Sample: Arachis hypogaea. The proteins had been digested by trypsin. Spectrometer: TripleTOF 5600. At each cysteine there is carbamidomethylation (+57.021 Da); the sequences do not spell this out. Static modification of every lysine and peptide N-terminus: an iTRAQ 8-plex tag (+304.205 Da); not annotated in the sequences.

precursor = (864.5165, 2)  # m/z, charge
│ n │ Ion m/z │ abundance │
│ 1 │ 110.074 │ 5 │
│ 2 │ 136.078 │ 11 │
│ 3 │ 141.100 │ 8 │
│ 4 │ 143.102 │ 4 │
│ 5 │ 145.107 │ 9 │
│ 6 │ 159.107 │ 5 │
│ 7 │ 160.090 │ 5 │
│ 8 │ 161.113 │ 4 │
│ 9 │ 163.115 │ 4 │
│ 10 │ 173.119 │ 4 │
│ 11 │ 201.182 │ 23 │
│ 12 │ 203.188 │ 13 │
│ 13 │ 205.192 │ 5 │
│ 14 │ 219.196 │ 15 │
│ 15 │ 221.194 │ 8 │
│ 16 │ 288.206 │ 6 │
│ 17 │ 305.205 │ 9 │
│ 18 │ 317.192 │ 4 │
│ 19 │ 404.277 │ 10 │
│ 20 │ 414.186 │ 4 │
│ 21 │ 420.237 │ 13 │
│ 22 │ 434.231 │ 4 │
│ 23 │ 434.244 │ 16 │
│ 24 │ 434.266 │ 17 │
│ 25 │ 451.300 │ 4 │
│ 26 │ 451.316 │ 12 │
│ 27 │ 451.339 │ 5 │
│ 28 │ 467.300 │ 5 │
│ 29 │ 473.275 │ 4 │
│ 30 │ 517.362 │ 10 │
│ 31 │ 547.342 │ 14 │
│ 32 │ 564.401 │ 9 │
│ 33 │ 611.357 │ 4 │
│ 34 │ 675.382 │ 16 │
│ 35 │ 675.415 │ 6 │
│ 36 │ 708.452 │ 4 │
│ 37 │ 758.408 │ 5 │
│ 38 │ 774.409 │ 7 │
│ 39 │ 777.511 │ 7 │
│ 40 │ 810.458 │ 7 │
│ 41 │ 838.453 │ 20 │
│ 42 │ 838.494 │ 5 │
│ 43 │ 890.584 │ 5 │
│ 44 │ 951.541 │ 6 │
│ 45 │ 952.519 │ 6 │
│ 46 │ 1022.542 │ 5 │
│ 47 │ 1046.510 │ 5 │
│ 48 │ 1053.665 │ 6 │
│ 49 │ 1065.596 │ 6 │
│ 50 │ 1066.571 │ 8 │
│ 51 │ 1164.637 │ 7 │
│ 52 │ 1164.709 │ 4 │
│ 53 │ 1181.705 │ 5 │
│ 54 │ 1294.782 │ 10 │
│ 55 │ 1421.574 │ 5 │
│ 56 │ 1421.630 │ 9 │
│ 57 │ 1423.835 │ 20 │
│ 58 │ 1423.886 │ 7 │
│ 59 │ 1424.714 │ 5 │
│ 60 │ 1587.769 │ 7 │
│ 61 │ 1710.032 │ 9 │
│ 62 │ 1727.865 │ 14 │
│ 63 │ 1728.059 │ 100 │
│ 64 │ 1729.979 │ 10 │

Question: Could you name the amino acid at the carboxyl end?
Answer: K, that is, lysine.

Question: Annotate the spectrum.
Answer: y1 +K (451.316) | y2 +L (564.401) | y4 +NV (777.511) | y5 +I (890.584) | y6 +Y (1053.665) | y7 +Q (1181.705) | y8 +L (1294.782) | b2 +EL (547.342) | b4 +QY (838.453) | b5 +I (951.541) | b6 +N (1065.596) | b7 +V (1164.637) | y7-17 (1164.709) | a4 (810.458) | Imm-Y (136.078)

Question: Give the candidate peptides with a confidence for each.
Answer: ELQYINVLK (99%)